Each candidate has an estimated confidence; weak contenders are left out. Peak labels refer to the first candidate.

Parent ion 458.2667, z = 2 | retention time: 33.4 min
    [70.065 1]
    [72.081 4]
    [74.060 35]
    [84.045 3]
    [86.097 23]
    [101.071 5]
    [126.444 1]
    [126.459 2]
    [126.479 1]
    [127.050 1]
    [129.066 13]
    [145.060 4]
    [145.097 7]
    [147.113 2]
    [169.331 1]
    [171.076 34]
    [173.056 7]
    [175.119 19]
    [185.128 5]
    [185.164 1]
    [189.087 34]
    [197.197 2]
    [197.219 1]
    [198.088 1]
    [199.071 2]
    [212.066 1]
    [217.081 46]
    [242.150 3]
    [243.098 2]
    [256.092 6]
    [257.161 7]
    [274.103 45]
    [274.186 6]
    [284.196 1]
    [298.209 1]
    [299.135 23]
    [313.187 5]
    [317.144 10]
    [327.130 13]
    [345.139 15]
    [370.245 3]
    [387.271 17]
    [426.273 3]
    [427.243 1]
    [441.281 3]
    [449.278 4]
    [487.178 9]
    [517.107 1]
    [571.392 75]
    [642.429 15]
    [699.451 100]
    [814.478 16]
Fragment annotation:
175.119,y1
274.186,y2
387.271,y3
571.392,y5
642.429,y6
699.451,y7
814.478,y8
217.081,b2
274.103,b3
345.139,b4
257.161,y2-NH3
370.245,y3-NH3
441.281,y4-NH3
199.071,b2-H2O
256.092,b3-H2O
327.130,b4-H2O
74.060,a1
189.087,a2
317.144,a4
101.071,int GA-CO
129.066,int GA
145.060,int DG-CO
173.056,int DG
185.128,int AI
242.150,int GAI
284.196,int ALV
298.209,int IAL
313.187,int GAIA
72.081,V immonium
86.097,L/I immonium
Best hit: TDGAIALVR, 99%
Mods: none
Formula: C39H70N12O13
Explained intensity: 84%
Source protein: Uncharacterized protein (SMACR_01063, A0A8S8ZGW3)
Position in protein: 374-382
Organism: Sordaria macrospora
Neutral mass: 914.519 Da

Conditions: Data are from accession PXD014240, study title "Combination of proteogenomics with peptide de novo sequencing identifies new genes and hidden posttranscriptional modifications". Species sampled: Sordaria macrospora. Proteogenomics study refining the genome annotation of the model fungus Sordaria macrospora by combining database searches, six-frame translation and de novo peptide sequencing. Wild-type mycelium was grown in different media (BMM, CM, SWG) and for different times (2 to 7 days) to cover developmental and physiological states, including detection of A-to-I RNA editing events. Recorded for this sample: strain: R19027 (wild type); genotype: wild type; genome: PRJNA391581; material: mycelium; time: 7 days; medium: BMM liquid medium; method: trypsin digestion, pH 8. Proteolytic enzyme: trypsin.